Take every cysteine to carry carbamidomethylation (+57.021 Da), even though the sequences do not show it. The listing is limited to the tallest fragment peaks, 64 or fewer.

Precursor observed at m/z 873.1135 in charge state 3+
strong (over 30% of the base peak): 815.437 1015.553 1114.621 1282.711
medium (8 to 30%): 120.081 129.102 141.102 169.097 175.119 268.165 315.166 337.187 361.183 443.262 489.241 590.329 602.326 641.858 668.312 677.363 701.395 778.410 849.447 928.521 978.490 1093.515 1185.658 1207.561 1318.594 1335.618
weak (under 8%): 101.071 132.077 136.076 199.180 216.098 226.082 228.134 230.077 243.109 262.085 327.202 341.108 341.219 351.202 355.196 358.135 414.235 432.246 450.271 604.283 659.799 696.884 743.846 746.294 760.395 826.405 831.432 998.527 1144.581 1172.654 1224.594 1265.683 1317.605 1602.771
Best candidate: KSQVFSTAEDNQPAVSINVLQGER
Posterior probability: 0.99
PTMs: none | Order not shown by the fragments: K1-V4, G22-E23
Peak labels: 101.071 (imm Q), 120.081 (imm F), 141.102 (internal PA-CO), 169.097 (internal PA), 175.119 (y1), 216.098 (internal SQ), 228.134 (internal QV), 230.077 (internal DN), 243.109 (internal NQ), 268.165 (internal PAV), 315.166 (internal SQV), 327.202 (internal INV), 341.219 (internal VLQ), 351.202 (y6(2+)), 355.196 (internal PAVS), 358.135 (internal DNQ), 361.183 (y3), 414.235 (internal VSIN), 443.262 (b4), 489.241 (y4), 590.329 (b5), 602.326 (y5), 604.283 (b11(2+)), 641.858 (y12(2+)), 659.799 (b12-NH3(2+)), 668.312 (b12(2+)), 677.363 (b6), 696.884 (y13-H2O(2+)), 701.395 (y6), 743.846 (b14-NH3(2+)), 760.395 (b7-H2O), 778.410 (b7), 815.437 (y7), 831.432 (b8-H2O), 849.447 (b8), 928.521 (y8), 978.490 (b9), 998.527 (y9-NH3), 1015.553 (y9), 1093.515 (b10), 1114.621 (y10), 1185.658 (y11), 1207.561 (b11), 1265.683 (y12-NH3), 1282.711 (y12), 1317.605 (b12-H2O), 1318.594 (b12-NH3), 1335.618 (b12), 1602.771 (b15)

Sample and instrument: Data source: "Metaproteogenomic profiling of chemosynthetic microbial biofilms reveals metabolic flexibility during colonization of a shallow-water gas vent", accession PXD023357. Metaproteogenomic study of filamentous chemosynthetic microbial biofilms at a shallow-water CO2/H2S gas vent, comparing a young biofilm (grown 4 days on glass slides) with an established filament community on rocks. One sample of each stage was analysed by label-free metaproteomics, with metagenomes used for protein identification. Proteins extracted in Laemmli buffer with DTT, sonication, 95 °C, then urea; SDS-PAGE in-gel tryptic digest; label-free nanoLC-MS/MS on C18 with Q Exactive HF, data-dependent top-20 HCD; X!Tandem search against metagenomes. Sample details: organism: microbial mat metagenome (Epsilon- and Gammaproteobacteria); material: filamentous microbial biofilm; setting: shallow-water marine gas vent, about 3 m depth; extract: total protein, Laemmli buffer and urea, in-gel trypsin digest; method: label-free nanoLC-MS/MS, C18, Q Exactive HF, data-dependent acquisition. Digestion was done with trypsin.